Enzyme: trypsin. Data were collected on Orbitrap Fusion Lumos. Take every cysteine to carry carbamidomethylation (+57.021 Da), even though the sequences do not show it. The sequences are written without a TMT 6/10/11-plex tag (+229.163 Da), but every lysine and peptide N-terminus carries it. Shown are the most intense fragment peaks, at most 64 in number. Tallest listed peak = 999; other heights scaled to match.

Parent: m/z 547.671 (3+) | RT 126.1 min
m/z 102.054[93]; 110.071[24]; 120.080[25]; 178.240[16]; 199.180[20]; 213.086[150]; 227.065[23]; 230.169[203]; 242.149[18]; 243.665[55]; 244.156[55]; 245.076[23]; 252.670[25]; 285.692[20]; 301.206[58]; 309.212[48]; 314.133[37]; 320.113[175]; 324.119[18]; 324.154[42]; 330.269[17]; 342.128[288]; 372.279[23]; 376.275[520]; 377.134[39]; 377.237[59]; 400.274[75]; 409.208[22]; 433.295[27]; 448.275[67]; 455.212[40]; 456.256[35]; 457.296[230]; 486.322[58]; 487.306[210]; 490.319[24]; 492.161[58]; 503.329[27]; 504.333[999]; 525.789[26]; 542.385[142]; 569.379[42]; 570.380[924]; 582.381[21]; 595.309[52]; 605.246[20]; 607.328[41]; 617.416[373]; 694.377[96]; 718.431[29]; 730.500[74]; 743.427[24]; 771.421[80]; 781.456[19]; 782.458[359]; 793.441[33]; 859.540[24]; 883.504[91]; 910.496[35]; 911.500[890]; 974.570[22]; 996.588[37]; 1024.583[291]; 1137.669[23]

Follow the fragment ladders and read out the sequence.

Since the precursor at m/z 547.671 has charge 3+, its neutral mass is 1639.991 Da.

y-ion series, C-terminus onward, starting at 19.018 (water plus a proton):
y1 376.275: +357.257 = K(+229.16)
y2 504.333: +128.058 = Q
y3 617.416: +113.083 = L/I
y4 730.500: +113.084 = L/I
y5 859.540: +129.040 = E
y6 974.570: +115.030 = D
Interval from the last y ion to the full peptide (MH+): 666.43 = a gap, left open

b ladder, starting at 1.007 for a proton, read from the N-terminus:
b1 301.206: +300.199 = A with the terminal +229.16
b2 400.274: +99.068 = V
b3 457.296: +57.022 = G
b4 570.380: +113.084 = L/I
b6 782.458: +212.078 = tentatively D + P, order unknown
b7 911.500: +129.042 = E
b8 1024.583: +113.083 = L/I
b9 1137.669: +113.086 = L/I
The gap from the last b ion to the whole peptide (MH+, less water) is 485.32, which corresponds to tentatively K(+229.16) + Q, order unknown

b 570.380 plus y 974.570 differs from the neutral mass plus two protons by 97.06 = P

Matched peptide: AVGLPDELIQK. Calculated mass: 1639.991 Da. Caveat: nothing in these steps tells L from I.

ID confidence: 0.99
Peak assignments: 504.333 y2, 570.380 b4, 911.500 b7, 376.275 y1, 617.416 y3, 782.458 b6, 1024.583 b8, 342.128 int. PDE, 457.296 b3, 487.306 y2-NH3, 230.169 intact tag, 213.086 int. PD, 542.385 a4, 102.054 immonium E, 883.504 a7, 400.274 b2, 730.500 y4, 301.206 b1, 486.322 y2-H2O, 244.156 y2-NH3 2+, 309.212 y3 2+, 455.212 int. LPDE, 996.588 a8, 252.670 y2 2+, 859.540 y5, 227.065 int. DE-H2O, 372.279 a2, 1137.669 b9, 245.076 int. DE, 974.570 y6, 324.119 int. PDE-H2O, 242.149 int. IQ